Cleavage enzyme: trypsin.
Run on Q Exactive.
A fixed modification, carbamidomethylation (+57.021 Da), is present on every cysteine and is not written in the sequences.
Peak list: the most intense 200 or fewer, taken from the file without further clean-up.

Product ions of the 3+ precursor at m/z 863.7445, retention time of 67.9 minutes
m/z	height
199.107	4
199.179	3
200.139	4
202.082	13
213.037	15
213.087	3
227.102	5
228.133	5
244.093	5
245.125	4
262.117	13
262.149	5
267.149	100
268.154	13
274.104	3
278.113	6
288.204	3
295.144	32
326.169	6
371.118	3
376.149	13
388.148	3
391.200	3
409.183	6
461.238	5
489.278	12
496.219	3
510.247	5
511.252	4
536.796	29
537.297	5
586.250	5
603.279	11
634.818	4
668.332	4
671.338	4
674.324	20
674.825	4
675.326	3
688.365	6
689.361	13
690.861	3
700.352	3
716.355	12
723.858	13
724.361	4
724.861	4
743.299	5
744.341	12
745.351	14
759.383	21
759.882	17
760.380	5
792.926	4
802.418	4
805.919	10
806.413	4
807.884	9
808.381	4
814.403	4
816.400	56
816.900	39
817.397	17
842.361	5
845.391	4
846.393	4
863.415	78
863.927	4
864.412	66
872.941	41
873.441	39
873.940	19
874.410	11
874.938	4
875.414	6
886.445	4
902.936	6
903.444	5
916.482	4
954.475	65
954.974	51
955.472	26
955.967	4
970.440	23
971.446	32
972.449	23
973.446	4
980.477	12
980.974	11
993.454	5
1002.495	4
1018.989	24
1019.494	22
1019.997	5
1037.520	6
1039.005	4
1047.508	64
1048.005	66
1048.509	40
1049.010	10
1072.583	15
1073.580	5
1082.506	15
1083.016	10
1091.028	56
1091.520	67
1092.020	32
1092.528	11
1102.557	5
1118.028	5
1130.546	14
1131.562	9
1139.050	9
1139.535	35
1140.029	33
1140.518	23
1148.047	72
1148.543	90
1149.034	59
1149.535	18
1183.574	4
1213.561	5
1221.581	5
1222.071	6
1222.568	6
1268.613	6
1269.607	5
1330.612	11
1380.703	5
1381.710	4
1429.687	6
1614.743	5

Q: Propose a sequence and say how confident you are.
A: FFNSGEYINAVCDRNLAENISR
Assignment confidence: 99%

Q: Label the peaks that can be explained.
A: {"200.14": "int IN-CO", "202.08": "int NS", "228.13": "int IN", "244.09": "int EN", "245.13": "y2-NH3", "262.12": "int FN", "262.15": "y2", "267.15": "a2", "268.15": "a2 iso1", "274.10": "int SGE", "295.14": "b2", "388.15": "int NSGE", "391.20": "int YIN", "409.18": "b3", "489.28": "y4", "496.22": "b4", "536.80": "y9^2", "537.30": "y9^2 iso1", "671.34": "y6-H2O", "674.32": "y11^2", "674.83": "y11^2 iso1", "675.33": "y11^2 iso2", "689.36": "y6", "723.86": "y12^2", "724.36": "y12^2 iso1", "724.86": "y12^2 iso2", "759.38": "y13^2", "759.88": "y13^2 iso1", "760.38": "y13^2 iso2", "807.88": "y14-NH3^2", "808.38": "y14-NH3^2 iso1", "816.40": "y14^2", "816.90": "y14^2 iso1", "817.40": "y14^2 iso2", "872.94": "y15^2", "873.44": "y15^2 iso1", "873.94": "y15^2 iso2", "916.48": "y8", "954.48": "y16^2", "954.97": "y16^2 iso1", "955.47": "y16^2 iso2", "955.97": "y16^2 iso3", "1018.99": "y17^2", "1019.49": "y17^2 iso1", "1020.00": "y17^2 iso2", "1039.01": "y18-NH3^2", "1047.51": "y18^2", "1048.01": "y18^2 iso1", "1048.51": "y18^2 iso2", "1049.01": "y18^2 iso3", "1072.58": "y9", "1073.58": "y9 iso1", "1082.51": "y19-NH3^2", "1083.02": "y19-NH3^2 iso1", "1091.03": "y19^2", "1139.05": "y20-H2O^2", "1139.54": "y20-NH3^2", "1140.03": "y20-NH3^2 iso1", "1148.05": "y20^2", "1148.54": "y20^2 iso1", "1221.58": "y21^2", "1330.61": "y11-NH3", "1429.69": "y12-NH3", "1614.74": "y14-NH3"}

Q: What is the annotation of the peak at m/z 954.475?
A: m/z 954.475: y16^2, the last 16 residues (YINAVCDRNLAENISR), charge 2+.